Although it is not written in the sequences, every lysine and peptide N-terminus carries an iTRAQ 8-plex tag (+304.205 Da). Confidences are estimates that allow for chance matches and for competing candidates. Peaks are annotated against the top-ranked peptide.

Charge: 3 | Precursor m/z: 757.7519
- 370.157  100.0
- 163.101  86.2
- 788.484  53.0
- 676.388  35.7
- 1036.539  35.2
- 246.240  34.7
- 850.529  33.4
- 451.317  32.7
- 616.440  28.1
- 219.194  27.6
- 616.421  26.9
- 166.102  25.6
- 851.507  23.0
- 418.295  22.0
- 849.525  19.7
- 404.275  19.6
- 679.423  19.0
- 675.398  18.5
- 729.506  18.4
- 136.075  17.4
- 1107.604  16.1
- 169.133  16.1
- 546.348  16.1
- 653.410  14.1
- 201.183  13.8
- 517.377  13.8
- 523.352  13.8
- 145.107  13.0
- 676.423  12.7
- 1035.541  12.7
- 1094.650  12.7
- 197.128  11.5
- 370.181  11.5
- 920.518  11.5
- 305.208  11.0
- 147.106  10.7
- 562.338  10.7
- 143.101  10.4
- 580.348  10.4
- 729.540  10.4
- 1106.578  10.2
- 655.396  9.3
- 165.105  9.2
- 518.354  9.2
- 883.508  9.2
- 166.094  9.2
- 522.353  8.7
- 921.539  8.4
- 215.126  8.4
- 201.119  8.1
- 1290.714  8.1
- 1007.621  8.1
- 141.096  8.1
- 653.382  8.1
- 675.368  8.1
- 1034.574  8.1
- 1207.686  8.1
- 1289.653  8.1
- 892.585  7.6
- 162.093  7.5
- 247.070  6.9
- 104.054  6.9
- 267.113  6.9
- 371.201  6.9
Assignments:
y1 +K: 451.317
y3 +VE: 679.423
y5 +GF: 883.508
b1 +V: 404.275
b3 +LV: 616.440
b4 +I: 729.506
b5 +Y: 892.585
b6 +D: 1007.621
b7 +S: 1094.650
b8-H2O: 1207.686
Imm-M: 104.054
Imm-Y: 136.075
Best candidate: VLVIYDSMYGFVEK [99%]
Molecular formula: C93[13C]14H167N21[15N]2O28S | Precursor error: -6.3 ppm | Explained intensity: 17% | Bond coverage: 9 of 13 | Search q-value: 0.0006 | Protein match: Beta-lactamase (TEU_08950, A0A097QVE5) | Location: 265-278 | Order not shown by the fragments: L2-V3, M8-Y9, G10-F11, V12-E13

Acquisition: Species sampled: Thermococcus eurythermalis. Recorded for this sample: strain: A501; material: cells; medium: Thermococcales rich medium; genome: CP008887-CP008888. Cleaved with trypsin. Acquisition instrument: TripleTOF 5600.